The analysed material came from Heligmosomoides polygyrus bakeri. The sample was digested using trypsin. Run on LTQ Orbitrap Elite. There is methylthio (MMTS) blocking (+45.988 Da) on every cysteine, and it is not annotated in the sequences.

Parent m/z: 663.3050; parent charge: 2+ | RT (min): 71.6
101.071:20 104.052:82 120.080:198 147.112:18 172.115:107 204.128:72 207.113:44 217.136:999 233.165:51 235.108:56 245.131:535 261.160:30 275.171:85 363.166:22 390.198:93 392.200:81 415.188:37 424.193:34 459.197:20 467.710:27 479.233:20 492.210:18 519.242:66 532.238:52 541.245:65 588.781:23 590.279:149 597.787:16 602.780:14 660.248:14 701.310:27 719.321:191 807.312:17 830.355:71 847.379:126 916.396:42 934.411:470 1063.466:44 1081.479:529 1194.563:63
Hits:
* MLFSQEAEDAGK 0.99
Mods: none
Monoisotopic mass: 1324.5969 Da
Error: -1.1 ppm
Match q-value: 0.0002
Observed mass: 1324.595 Da
Peak labels:
| m/z | ion |
|---|---|
| 217.14 | a2 |
| 245.13 | b2 |
| 1081.48 | y10 |
| 934.41 | y9 |
| 120.08 | Imm-F |
| 719.32 | y7 |
| 590.28 | y6 |
| 847.38 | y8 |
| 390.20 | y4 |
| 275.17 | y3 |
| 104.05 | Imm-M |
| 392.20 | b3 |
| 830.36 | y8-NH3 |
| 519.24 | y5 |
| 541.25 | y10++ |
| 1194.56 | y11 |
| 235.11 | internal FS |
| 532.24 | y10-H2O++ |
| 233.17 | internal LF-CO |
| 207.11 | internal FS-CO |
| 1063.47 | y10-H2O |
| 916.40 | y9-H2O |
| 415.19 | y8-H2O++ |
| 424.19 | y8++ |
| 261.16 | internal LF |
| 701.31 | y7-H2O |
| 467.71 | y9++ |
| 588.78 | y11-H2O++ |
| 363.17 | internal FSQ |
| 459.20 | y9-NH3++ |
| 479.23 | b4 |
| 101.07 | Imm-Q |
| 147.11 | y1 |
| 492.21 | internal FSQE |
| 597.79 | y11++ |